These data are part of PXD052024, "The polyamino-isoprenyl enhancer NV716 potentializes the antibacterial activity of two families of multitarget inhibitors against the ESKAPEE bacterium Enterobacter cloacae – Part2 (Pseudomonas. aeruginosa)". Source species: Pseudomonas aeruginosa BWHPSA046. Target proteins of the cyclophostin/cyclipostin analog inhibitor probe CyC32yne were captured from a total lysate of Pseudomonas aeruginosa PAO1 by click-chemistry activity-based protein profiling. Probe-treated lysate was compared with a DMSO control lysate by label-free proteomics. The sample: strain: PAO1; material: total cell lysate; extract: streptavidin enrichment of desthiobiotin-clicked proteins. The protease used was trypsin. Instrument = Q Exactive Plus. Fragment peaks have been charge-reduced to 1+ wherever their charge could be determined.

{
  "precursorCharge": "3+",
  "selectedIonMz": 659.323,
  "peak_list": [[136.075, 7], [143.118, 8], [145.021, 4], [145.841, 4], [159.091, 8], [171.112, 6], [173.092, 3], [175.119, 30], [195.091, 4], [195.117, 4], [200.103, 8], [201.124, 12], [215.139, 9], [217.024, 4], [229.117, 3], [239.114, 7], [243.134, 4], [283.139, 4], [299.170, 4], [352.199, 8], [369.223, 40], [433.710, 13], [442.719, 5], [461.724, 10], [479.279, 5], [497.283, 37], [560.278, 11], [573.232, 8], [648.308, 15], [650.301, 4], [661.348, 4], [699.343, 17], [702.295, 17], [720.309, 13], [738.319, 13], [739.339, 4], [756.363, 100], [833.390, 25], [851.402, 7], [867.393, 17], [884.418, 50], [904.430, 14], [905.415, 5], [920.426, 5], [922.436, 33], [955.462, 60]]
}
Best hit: ELGM[+15.9949]GSFLAVAQGSDQPPR
Conf.: 0.99
Not ruled out: none
PTMs: oxidation on M4; Molecular formula: C84H134N24O29S; Intensity explained: 79%; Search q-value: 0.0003; Neutral mass: 1974.947 Da; Residues whose order the peaks leave open: E1-L2, G3-F7, S14-D15
Peaks accounted for: int. LG-CO = 143.118; int. LG = 171.112; y1+ = 175.119; int. AQ = 200.103; a2+ = 215.139; b2+ = 243.134; int. VAQ = 299.170; y3-NH3+ = 352.199; y3+ = 369.223; y8-H2O++ = 433.710; y8++ = 442.719; y4+ = 497.283; b6-H2O+ = 573.232; y6+ = 699.343; b7-H2O+ = 720.309; b7+ = 738.319; y7-NH3+ = 739.339; y7+ = 756.363; b8-H2O+ = 833.390; b8+ = 851.402; y8-NH3+ = 867.393; y8+ = 884.418; b9-H2O+ = 904.430; b9+ = 922.436; y9+ = 955.462